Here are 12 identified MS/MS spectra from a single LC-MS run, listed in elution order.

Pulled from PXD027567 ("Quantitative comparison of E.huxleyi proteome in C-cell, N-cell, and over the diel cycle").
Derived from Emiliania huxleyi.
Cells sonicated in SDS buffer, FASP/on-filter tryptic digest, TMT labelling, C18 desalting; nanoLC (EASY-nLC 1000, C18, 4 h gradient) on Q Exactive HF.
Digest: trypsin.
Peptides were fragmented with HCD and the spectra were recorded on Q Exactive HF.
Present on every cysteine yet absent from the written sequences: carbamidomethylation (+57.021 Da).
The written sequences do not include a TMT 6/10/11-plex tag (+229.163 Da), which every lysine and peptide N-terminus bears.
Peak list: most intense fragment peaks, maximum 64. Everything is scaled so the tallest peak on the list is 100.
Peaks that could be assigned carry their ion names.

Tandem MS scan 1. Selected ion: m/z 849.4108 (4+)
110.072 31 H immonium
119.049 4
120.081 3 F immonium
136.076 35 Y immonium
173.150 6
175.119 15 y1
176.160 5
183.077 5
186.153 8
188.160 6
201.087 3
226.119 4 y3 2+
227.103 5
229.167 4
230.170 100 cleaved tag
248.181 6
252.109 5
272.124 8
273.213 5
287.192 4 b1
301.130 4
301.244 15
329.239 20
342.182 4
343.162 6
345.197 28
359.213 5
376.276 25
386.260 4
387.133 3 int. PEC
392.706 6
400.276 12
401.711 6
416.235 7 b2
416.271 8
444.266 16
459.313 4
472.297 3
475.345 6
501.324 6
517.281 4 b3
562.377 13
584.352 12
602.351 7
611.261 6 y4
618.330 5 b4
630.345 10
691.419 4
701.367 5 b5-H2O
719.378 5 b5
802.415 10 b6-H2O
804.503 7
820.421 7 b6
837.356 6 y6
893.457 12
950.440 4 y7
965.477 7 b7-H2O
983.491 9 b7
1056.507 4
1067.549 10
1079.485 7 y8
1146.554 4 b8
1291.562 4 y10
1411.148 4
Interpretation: GETTTTYYHNNAYKPDELPECFER at M+1 (confidence 0.95)
Formula: C144[13C]8H223N35[15N]2O49S
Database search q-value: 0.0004
Protein's organism: Emiliania huxleyi
Residues the ladder does not order: H9-K14, P15-D16, P19-E20, F22-E23

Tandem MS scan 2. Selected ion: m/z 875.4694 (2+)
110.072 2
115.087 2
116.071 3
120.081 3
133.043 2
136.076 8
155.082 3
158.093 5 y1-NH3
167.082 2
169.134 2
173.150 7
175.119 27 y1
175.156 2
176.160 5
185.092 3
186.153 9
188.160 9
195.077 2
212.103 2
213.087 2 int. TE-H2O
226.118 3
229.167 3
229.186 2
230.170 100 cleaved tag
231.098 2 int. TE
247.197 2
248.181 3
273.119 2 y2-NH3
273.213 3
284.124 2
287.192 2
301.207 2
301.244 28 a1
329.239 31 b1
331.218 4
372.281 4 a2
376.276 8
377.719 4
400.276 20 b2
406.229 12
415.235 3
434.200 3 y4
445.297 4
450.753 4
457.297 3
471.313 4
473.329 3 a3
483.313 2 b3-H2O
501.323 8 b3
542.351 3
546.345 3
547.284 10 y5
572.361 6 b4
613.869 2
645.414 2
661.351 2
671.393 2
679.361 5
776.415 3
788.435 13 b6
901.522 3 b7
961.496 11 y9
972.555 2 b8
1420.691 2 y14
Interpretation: VATATDLATEIGSDR at M+1 (confidence 0.99)
Formula: C70[13C]4H126N19[15N]O28
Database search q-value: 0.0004
Residues the ladder does not order: T5-D6, T9-E10, G12-D14

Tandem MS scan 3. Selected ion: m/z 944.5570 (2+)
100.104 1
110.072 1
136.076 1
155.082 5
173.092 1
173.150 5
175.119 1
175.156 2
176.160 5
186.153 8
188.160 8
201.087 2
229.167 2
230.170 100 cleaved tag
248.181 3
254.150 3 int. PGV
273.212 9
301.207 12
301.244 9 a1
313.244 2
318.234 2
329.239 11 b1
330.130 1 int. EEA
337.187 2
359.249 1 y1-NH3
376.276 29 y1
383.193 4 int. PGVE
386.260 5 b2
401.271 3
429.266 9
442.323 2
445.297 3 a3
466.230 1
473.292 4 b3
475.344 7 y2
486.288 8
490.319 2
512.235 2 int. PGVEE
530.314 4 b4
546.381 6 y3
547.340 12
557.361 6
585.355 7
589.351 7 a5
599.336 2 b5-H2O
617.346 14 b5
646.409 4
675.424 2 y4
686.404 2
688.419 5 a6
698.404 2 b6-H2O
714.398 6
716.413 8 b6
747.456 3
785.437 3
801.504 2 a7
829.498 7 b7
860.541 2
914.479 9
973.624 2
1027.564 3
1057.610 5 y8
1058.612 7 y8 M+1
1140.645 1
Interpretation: VGSGSVLPGVEEAVK at M+2 (confidence 0.99)
Formula: C78[13C]8H146N18[15N]2O26
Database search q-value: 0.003
Protein's organism: Emiliania huxleyi
Residues the ladder does not order: P8-E11
Apparently also in the isolation window: AQGVEAELITVGNK (2+), giving 429.266 is b2; 486.288 is b3; 490.319 is y2; 547.340 is y3; 585.355 is b4; 646.409 is y4; 714.398 is b5; 747.456 is y5; 785.437 is b6; 860.541 is y6; 914.479 is b7; 973.624 is y7; 1027.564 is b8; 1140.645 is b9

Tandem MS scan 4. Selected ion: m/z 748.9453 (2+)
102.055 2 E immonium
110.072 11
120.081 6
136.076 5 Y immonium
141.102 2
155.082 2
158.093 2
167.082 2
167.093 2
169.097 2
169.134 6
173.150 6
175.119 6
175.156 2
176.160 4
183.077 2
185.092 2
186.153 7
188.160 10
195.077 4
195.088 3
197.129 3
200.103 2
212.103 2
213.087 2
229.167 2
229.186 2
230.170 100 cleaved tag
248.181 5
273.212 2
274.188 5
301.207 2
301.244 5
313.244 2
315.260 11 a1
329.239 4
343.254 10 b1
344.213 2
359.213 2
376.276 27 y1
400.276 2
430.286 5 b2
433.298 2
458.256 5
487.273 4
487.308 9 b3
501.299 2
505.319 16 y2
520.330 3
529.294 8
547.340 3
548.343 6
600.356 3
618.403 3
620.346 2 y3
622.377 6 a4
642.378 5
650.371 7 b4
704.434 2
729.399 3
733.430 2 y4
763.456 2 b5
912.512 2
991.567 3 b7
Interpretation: LSGYILDEK at M+1 (confidence 0.99)
Formula: C63[13C]8H116N12[15N]2O20
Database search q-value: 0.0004
Residues the ladder does not order: none

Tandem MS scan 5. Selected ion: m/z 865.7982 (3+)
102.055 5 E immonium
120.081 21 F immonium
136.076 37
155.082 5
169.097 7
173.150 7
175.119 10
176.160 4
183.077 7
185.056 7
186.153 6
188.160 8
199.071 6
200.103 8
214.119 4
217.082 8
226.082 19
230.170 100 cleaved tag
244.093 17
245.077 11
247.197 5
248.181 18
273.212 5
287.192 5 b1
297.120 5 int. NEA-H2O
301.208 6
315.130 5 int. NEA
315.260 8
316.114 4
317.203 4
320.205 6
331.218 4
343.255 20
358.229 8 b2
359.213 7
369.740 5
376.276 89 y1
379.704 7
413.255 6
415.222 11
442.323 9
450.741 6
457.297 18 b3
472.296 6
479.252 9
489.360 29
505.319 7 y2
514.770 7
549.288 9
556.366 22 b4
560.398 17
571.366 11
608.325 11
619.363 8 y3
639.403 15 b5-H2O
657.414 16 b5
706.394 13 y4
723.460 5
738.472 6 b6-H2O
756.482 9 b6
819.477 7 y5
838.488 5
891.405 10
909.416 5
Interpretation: GAVVTVSENEAFVNEISNEK at M+1 (confidence 0.99)
Formula: C107[13C]8H186N26[15N]2O39
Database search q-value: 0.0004
Residues the ladder does not order: S7-E15

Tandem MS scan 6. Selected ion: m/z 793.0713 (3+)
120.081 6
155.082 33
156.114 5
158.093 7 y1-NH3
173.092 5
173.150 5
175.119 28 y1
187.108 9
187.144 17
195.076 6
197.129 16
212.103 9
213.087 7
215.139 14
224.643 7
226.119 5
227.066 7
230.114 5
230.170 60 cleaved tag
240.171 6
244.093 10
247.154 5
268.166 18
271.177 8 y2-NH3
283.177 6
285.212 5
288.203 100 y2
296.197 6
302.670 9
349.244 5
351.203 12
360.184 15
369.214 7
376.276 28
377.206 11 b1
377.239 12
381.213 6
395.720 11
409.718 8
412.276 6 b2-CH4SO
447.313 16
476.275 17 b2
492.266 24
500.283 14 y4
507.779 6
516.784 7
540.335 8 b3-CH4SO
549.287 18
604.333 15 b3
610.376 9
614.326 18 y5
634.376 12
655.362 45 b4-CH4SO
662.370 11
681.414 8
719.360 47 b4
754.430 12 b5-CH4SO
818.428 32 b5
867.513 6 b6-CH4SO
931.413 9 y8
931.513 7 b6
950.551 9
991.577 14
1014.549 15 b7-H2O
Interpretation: M(+15.99)VQDVLTLATQDSDNPDLR at M+1 (confidence 0.99)
Formula: C96[13C]4H167N26[15N]O37S
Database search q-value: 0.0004
Residues the ladder does not order: T7-Q11, D12-D14, P16-D17

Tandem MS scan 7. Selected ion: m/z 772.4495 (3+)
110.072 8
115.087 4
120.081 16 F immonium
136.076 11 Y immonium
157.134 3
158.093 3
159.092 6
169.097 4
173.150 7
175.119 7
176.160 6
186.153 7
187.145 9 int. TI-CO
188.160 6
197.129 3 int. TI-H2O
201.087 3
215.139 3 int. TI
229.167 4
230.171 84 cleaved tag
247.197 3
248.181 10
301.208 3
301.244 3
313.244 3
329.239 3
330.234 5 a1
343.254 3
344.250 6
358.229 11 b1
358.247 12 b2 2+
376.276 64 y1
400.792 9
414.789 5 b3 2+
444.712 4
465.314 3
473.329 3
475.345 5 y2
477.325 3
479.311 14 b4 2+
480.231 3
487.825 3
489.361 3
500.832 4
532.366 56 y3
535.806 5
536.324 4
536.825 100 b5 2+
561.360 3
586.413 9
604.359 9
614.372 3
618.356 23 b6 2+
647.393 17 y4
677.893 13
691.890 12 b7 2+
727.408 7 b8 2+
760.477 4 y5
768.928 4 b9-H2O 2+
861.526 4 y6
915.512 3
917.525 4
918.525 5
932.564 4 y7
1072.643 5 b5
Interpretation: QKIEDYFATIDGVK at M+1 (confidence 0.99)
Formula: C98[13C]12H175N20[15N]3O30
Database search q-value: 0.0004
Residues the ladder does not order: none

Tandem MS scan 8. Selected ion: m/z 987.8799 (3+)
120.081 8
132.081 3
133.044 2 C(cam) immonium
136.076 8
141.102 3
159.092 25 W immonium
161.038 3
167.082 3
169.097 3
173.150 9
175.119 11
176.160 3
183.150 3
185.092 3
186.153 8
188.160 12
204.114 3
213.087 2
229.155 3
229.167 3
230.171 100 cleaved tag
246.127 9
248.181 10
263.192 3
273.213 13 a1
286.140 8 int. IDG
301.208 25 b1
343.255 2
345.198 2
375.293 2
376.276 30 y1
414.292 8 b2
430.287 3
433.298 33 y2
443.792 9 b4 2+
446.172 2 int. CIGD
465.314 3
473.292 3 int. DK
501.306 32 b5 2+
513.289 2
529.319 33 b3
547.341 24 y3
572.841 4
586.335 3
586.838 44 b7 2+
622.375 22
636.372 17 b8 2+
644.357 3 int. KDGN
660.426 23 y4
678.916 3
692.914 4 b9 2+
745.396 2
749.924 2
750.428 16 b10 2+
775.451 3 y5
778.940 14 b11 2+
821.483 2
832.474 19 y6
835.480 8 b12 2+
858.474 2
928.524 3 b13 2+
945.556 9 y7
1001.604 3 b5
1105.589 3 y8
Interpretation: ALDKDGNVIDGLWCIGDLNGK at M+1 (confidence 0.99)
Formula: C122[13C]12H217N30[15N]3O39S
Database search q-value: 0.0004
Protein's organism: Emiliania huxleyi
Residues the ladder does not order: G6-N7

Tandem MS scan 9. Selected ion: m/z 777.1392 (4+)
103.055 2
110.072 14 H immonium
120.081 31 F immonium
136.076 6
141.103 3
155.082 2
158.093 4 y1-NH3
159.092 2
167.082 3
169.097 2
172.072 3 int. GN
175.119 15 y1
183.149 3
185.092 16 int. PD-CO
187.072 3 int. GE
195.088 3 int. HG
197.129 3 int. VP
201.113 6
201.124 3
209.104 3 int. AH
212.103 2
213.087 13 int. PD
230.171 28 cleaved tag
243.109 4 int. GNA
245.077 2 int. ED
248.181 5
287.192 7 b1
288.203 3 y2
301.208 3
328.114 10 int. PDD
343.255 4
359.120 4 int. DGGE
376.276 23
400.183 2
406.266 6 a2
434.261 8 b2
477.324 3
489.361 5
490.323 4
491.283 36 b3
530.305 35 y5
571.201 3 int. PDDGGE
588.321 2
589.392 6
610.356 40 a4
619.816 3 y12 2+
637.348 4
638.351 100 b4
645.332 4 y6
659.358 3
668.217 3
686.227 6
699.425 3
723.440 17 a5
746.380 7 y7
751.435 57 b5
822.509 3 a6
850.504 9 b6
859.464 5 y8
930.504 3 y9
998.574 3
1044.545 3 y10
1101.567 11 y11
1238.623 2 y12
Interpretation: GFGFIVPDDGGEDIFAHGNALTDGNALR at M+1 (confidence 0.99)
Formula: C135[13C]4H207N36[15N]O44
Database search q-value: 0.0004
Residues the ladder does not order: P7-A16, G24-A26

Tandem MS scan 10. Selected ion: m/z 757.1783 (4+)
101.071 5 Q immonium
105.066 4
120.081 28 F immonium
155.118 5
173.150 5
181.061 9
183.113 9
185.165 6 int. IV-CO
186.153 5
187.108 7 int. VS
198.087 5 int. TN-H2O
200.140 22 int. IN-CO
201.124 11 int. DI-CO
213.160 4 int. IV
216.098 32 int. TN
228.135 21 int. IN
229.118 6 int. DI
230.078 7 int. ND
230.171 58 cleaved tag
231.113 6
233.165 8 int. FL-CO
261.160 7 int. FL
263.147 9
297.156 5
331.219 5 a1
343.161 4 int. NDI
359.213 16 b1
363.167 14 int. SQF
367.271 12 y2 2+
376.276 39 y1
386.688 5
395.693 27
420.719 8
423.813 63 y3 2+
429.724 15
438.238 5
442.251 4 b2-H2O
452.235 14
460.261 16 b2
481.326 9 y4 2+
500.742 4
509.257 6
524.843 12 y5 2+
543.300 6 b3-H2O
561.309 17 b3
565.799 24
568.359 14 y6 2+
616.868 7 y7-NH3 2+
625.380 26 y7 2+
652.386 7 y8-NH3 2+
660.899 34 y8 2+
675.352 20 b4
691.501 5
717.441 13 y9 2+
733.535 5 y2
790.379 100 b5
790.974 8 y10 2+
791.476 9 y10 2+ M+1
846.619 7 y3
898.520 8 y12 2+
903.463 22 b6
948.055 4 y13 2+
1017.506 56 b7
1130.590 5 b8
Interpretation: ETTNDINIVSQFLANSSDLKK at M+1 (confidence 0.99)
Formula: C124[13C]12H225N30[15N]3O43
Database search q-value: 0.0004
Protein's organism: Emiliania huxleyi
Residues the ladder does not order: S10-Q11

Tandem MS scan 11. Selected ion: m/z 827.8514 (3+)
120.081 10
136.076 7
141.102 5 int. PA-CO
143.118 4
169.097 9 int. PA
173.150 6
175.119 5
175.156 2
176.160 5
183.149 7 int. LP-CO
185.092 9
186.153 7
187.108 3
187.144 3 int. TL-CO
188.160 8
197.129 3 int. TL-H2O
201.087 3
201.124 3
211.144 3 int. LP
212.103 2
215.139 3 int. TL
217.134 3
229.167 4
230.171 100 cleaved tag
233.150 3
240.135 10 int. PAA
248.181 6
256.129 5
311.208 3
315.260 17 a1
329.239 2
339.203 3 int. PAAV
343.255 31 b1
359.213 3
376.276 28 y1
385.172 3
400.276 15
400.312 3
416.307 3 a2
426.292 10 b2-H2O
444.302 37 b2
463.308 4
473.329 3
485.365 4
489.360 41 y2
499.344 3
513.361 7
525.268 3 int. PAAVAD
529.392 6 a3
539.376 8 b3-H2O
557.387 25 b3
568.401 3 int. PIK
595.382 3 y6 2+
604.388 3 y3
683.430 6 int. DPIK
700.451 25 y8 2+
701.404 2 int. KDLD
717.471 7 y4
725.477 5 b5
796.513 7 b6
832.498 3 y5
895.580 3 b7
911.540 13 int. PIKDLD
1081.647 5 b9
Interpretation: ITLPAAVADPIKDLDLK at M+1 (confidence 0.99)
Formula: C106[13C]12H201N22[15N]3O31
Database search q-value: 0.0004
Residues the ladder does not order: P4-A5, A8-D9, P10-I11

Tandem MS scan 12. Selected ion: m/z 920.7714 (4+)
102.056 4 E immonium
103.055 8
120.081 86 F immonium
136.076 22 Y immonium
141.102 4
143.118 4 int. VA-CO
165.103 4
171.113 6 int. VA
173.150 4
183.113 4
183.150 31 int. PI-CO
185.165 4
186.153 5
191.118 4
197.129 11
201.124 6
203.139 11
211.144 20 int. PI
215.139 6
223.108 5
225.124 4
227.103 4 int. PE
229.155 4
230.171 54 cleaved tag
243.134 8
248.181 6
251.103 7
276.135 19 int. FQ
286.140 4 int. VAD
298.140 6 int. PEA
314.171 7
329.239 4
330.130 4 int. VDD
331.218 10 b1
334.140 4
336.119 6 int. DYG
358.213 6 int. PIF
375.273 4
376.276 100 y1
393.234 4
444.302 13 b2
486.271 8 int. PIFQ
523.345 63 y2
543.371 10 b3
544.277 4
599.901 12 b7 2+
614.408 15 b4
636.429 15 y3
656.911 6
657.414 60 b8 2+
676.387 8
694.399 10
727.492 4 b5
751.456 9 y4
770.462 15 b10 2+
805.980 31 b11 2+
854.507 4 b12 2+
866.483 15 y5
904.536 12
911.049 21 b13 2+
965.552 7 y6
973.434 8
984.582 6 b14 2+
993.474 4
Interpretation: TIVAINKDPEAPIFQVADYGLVDDLFK at M+1 (confidence 0.95)
Formula: C163[13C]12H275N34[15N]3O48
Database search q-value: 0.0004
Protein's organism: Emiliania huxleyi
Residues the ladder does not order: N6-K7, P9-E10, Q15-L21